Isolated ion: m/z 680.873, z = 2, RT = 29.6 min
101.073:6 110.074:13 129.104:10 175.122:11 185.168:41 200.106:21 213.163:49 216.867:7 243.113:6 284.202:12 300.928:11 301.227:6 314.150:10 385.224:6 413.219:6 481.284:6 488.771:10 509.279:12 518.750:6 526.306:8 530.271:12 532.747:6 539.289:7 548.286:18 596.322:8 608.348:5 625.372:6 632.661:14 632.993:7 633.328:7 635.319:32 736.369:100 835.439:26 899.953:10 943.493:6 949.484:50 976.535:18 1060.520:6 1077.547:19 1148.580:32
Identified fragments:
m/z 736.37: y7
m/z 949.48: y9
m/z 213.16: b2
m/z 185.17: a2
m/z 635.32: y6
m/z 1148.58: y11
m/z 835.44: y8
m/z 200.11: internal AQ
m/z 1077.55: y10
m/z 548.29: y5
m/z 530.27: y5-H2O
m/z 284.20: b3
m/z 509.28: b5-NH3
m/z 175.12: y1
m/z 314.15: internal AQN
m/z 526.31: b5
m/z 625.37: b6
m/z 413.22: internal AQNV
m/z 243.11: internal QN
m/z 101.07: immonium Q
m/z 1060.52: y10-NH3
m/z 608.35: b6-NH3
Peptide: VLAQNVTSGSTQR
Confidence: 99%
Modifications: none
Elemental formula: C55H97N19O21
Calculated monoisotopic mass: 1359.7106 Da
Backbone bonds with an ion: 8 of 12
From protein: 3'-5' exonuclease DinG (dinG, A0A1D2LZY0)
Measured neutral mass: 1359.731 Da
Order taken from the database: V1-L2, G9-Q12

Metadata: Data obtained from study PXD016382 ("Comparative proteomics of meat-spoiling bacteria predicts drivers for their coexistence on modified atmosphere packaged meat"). Experimental condition: material: bacterial cells; medium: meat simulation medium; time: exponential growth phase. The enzyme used for digestion was trypsin. Mass spectrometer: Q Exactive HF-X. Fragmentation method: HCD.